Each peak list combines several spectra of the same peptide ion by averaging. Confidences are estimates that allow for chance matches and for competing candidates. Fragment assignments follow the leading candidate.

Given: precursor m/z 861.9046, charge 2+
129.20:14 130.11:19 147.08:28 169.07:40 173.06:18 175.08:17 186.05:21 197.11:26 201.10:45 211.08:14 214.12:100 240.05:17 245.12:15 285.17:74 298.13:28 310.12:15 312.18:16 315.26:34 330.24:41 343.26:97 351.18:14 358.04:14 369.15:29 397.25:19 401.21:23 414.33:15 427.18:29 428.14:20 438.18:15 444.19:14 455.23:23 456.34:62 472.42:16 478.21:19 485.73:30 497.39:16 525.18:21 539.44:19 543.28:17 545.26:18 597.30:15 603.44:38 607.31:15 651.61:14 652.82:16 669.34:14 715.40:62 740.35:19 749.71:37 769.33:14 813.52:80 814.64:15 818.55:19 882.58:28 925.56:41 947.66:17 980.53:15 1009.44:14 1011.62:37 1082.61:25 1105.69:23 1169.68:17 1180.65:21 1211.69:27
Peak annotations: 147.08 (y1 +K); 343.26 (y3 +PV); 456.34 (y4 +L); 603.44 (y5 +M[Oxidation]); 813.52 (y7 +PI); 980.53 (y8 +S[Phospho]); 1180.65 (y10 +AE); 214.12 (b2 +VN); 285.17 (b3 +A); 414.33 (b4 +E); 543.28 (b5 +E); 129.20 (y1-H2O); 130.11 (y1-NH3); 882.58 (y8-H3PO4); 1011.62 (y9-H3PO4); 1082.61 (y10-H3PO4); 1211.69 (y11-H3PO4); 197.11 (b2-NH3); 397.25 (b4-NH3); 525.18 (b5-H2O); 597.30 (b6-NH3); 186.05 (a2); 814.64 (y7 isotope)
Matches:
- VNAEEAES[Phospho]PIM[Oxidation]LPVK | 0.99
Modifications: phosphorylation on S8 and oxidation on M11
Monoisotopic mass: 1721.7947 Da
Backbone bonds with an ion: 10 of 14
Order not fixed by the main ion series: V1-N2, A6-E7, P9-I10, P13-V14

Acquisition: This one is from Zea mays. Fragmentation used: HCD. Fragments were measured at unit resolution, so match them within 0.5 m/z.